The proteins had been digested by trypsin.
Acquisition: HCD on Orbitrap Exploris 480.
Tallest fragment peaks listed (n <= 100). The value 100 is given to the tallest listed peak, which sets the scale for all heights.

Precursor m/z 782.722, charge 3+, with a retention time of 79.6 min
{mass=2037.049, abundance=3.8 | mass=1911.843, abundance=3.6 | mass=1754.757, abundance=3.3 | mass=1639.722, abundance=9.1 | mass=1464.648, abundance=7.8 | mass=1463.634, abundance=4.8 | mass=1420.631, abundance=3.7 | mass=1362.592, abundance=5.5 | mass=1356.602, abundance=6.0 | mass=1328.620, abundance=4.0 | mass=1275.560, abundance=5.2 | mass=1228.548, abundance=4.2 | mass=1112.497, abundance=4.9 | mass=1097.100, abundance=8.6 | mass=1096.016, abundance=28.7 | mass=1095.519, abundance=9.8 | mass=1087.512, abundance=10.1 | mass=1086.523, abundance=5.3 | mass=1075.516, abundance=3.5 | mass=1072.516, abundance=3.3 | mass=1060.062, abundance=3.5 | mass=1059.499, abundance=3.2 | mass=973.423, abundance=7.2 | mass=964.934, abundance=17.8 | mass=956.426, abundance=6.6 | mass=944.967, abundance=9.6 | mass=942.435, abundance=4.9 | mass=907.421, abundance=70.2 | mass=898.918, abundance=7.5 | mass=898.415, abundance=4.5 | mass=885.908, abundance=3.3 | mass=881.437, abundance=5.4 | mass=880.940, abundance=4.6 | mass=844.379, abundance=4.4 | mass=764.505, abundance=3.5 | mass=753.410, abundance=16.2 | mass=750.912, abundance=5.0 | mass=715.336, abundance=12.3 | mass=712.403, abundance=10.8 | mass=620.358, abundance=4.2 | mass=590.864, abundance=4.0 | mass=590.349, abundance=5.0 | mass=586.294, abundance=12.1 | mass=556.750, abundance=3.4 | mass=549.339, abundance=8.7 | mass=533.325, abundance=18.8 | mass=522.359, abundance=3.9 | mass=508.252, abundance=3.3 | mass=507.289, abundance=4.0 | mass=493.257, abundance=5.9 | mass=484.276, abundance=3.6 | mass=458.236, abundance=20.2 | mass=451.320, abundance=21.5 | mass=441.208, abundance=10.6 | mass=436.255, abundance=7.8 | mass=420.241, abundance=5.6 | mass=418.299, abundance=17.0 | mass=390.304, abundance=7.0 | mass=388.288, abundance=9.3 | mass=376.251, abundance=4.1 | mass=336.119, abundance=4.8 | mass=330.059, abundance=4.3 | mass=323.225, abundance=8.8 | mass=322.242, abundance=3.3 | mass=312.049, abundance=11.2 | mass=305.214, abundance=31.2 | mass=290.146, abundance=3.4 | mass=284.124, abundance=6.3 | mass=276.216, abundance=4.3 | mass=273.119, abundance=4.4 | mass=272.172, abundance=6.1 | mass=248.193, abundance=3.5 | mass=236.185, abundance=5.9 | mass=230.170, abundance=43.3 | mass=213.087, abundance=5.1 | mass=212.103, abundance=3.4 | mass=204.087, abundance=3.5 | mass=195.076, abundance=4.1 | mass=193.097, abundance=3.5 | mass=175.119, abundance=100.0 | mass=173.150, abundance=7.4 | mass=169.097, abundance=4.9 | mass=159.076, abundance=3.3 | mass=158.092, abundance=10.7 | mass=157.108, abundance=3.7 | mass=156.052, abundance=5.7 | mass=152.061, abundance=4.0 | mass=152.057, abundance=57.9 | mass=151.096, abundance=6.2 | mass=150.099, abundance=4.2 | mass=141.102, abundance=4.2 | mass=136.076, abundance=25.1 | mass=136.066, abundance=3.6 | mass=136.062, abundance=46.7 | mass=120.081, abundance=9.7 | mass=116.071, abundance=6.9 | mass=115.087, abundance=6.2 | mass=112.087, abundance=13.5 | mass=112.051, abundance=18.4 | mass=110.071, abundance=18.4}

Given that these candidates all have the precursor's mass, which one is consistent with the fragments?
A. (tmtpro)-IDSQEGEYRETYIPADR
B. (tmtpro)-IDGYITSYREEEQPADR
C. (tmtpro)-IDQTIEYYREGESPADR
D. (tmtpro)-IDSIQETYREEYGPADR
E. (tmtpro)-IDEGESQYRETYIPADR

Option B. Count the b and y ions that match: 10 for A, 16 for B, 9 for C, 11 for D and 9 for E.

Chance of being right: 0.99
What each peak is:
  175.12 y1
  907.42 y15^2+
  305.21 cleaved tag
  136.08 imm Y
  458.24 y4
  533.33 b2
  964.93 y16^2+
  418.30 b1
  753.41 b4
  112.09 imm R-17
  715.34 y6
  586.29 y5
  158.09 y1-17
  441.21 y4-17
  944.97 b13^2+
  1464.65 y12-17 isotope
  898.92 y15-18^2+ isotope
  973.42 y8
  390.30 a1
  956.43 y16-17^2+
  284.12 PAD internal
  1362.59 y11-17
  881.44 b12^2+ isotope
  1086.52 b16^2+
  1275.56 y10-17
  590.35 b3
  169.10 PA internal
  1112.50 y9-17
  336.12 DGY internal
  1463.63 y12-17
  880.94 b12^2+
  898.42 y15-18^2+
  273.12 y2-17
  844.38 y7
  141.10 PA-28 internal
  157.11 y1-18
  1911.84 y16-17
  556.75 y9-17^2+
  290.15 y2
  508.25 TSYR internal